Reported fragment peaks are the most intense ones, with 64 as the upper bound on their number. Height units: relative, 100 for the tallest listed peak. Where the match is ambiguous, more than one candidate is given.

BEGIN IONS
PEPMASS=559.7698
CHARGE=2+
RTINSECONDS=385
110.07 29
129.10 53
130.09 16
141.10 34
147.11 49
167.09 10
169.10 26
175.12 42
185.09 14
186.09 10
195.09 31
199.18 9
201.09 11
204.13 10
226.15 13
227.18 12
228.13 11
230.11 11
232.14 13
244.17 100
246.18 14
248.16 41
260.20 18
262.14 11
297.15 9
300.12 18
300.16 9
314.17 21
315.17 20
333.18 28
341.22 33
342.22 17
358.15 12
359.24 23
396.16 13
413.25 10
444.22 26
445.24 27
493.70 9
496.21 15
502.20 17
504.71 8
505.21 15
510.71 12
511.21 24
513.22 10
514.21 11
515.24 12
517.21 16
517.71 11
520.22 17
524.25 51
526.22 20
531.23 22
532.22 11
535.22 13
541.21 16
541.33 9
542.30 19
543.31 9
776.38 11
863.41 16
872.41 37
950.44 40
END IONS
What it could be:
#1 APSSSSSSSPPK | very strong
Modifications: none
Molecular formula: C45H75N13O20
Theoretical neutral mass: 1117.5251 Da
Mass error: -0.1 ppm
Bond coverage: 7 of 11
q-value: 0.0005
Measured neutral mass: 1117.525 Da
Annotation:
y1-H2O+ 129.10
y1-NH3+ 130.09
a2+ 141.10
y1+ 147.11
b2+ 169.10
y2-H2O+ 226.15
a3+ 228.13
y2+ 244.17
y3+ 341.22
y11-H2O++ 515.24
y11++ 524.25
y8+ 776.38
y9+ 863.41
y10+ 950.44

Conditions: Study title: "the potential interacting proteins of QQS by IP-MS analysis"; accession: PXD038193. The sample analysed here came from Arabidopsis thaliana. Experimental condition: material: anthers; time: flower stage 12-15; genotype: QQS overexpression (35S:QQS-Flag); extract: anti-FLAG immunoprecipitation. Protein digestion was performed with trypsin. MS/MS on LTQ, fragmentation by HCD.